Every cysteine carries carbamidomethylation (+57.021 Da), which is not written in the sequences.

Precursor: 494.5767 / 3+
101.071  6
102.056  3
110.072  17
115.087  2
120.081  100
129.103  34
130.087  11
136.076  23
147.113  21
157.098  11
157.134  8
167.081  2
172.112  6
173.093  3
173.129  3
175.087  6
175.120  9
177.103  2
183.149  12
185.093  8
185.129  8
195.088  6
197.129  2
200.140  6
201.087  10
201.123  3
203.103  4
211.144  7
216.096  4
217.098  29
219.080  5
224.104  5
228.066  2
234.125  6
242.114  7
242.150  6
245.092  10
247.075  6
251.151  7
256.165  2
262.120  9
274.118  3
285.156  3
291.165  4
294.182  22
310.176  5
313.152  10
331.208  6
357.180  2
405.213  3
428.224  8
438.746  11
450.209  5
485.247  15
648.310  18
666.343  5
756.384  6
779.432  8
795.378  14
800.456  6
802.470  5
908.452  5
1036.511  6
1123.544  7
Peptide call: FNPSGALFYGHGSK
Assignment confidence: 99%
Next best: none close
Theoretical neutral mass: 1480.7099 Da
Backbone bonds with an ion: 10 of 13
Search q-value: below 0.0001
Protein: Cystathionine gamma-synthase (met-7, P38675)
Position in protein: 341-354
Observed mass: 1480.708 Da
What each peak is: 147.113 [y1], 291.165 [y3], 428.224 [y4], 485.247 [y5], 648.310 [y6], 795.378 [y7], 908.452 [y8], 1036.511 [y10], 1123.544 [y11], 262.120 [b2], 129.103 [y1-H2O], 130.087 [y1-NH3], 245.092 [b2-NH3], 234.125 [a2], 157.098 [int(PS-CO)], 157.134 [int(AL-CO)], 167.081 [int(PS-H2O)], 185.093 [int(PS)], 185.129 [int(AL)], 195.088 [int(GH)], 216.096 [int(SGA)], 224.104 [int(PSG-H2O)], 242.114 [int(PSG)], 242.150 [int(GAL)], 313.152 [int(PSGA)], 110.072 [imm H], 120.081 [imm F], 136.076 [imm Y]

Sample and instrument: Species sampled: Neurospora crassa. Sample details: strain: FGSC 2489; genotype: wild type; medium: Vogel's salts, pre-grown on 2% sucrose; treatment: D-galacturonic acid + L-rhamnose; dose: 1 mM each; time: 2 minute. Protein cleavage by trypsin. Which instrument? Q Exactive.